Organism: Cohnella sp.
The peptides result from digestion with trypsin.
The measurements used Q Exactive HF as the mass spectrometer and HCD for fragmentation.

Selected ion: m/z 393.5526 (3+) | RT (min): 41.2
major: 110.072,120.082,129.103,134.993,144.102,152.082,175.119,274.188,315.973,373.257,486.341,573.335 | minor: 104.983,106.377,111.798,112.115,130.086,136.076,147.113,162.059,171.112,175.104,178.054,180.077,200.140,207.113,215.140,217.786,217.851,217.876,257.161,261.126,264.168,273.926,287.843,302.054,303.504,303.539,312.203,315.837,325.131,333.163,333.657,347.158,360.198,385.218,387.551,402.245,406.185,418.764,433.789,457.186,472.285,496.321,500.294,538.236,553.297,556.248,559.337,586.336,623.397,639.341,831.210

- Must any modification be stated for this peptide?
  Yes, this peptide has acetylation on the N-terminus.

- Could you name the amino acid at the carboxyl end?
  Residue: arginine (R).

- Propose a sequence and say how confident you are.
  - [Acetyl]-HYNVHLVVR	0.90

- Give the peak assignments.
  Imm-H (110.072); Imm-Y (136.076); a1+ (152.082); y1+ (175.119); b1+ (180.077); y2-NH3+ (257.161); y2+ (274.188); y5++ (312.203); b2-H2O+ (325.131); b5++ (347.158); y3+ (373.257); precursor-H2O+++ (387.551); y7++ (418.764); b3+ (457.186); y4+ (486.341); y8++ (500.294); b4-H2O+ (538.236); b4+ (556.248); y5+ (623.397)